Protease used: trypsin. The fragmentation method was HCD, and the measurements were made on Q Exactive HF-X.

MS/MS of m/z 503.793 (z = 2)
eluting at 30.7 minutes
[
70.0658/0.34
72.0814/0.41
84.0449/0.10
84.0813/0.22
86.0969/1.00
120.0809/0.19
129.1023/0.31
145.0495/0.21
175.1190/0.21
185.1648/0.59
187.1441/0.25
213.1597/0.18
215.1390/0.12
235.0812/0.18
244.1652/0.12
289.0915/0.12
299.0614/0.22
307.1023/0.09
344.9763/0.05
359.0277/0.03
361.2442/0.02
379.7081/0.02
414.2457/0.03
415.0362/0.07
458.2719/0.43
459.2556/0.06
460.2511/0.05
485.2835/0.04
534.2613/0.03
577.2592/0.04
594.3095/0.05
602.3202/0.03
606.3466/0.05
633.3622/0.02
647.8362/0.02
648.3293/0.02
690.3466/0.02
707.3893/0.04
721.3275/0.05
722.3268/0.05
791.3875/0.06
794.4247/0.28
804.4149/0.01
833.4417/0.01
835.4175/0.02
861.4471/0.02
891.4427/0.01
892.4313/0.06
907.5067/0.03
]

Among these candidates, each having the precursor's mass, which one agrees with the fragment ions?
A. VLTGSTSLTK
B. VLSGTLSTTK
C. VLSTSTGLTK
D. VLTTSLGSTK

C
Count of matched b and y ions: 4 for A, 4 for B, 6 for C and 3 for D.

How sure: confident, 99%
Ion assignments: 86.0969 is imm L/I, 185.1648 is a2, 72.0814 is imm V, 129.1023 is y1-18, 794.4247 is y8, 84.0813 is imm K-17, 213.1597 is b2, 606.3466 is y6, 707.3893 is y7, 907.5067 is y9, 361.2442 is y3